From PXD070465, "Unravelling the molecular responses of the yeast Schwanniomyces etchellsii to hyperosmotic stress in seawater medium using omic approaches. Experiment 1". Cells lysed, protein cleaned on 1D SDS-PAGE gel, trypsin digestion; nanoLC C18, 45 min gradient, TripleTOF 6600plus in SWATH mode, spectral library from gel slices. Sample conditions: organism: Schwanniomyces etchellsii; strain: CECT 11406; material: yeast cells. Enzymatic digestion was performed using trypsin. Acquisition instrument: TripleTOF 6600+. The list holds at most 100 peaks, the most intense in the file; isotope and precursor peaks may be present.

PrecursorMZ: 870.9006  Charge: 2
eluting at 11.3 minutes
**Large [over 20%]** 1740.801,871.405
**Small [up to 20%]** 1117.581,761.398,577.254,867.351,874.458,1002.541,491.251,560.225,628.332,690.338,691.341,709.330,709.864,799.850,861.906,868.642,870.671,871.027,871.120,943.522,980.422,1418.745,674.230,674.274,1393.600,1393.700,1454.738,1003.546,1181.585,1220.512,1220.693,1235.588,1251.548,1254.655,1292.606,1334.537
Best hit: YC(+57.02)YHDKLAIAGNC(+57.02)R
Certainty: very strong, 99%
Modified residues: carbamidomethylation on C2 and carbamidomethylation on C13
Monoisotopic mass: 1739.7872 Da
Mass error: -0.3 ppm
Observed mass: 1739.787 Da
Peaks accounted for: precursor at 1740.80, y10 at 1117.58, y5 at 577.25, b6 at 867.35, y8 at 874.46, y9 at 1002.54, y5-NH3 at 560.23, y6 at 690.34, precursor-H2O(2+) at 861.91, b7 at 980.42, y9 isotope at 1003.55, b10 at 1235.59, y11 at 1254.66, b11 at 1292.61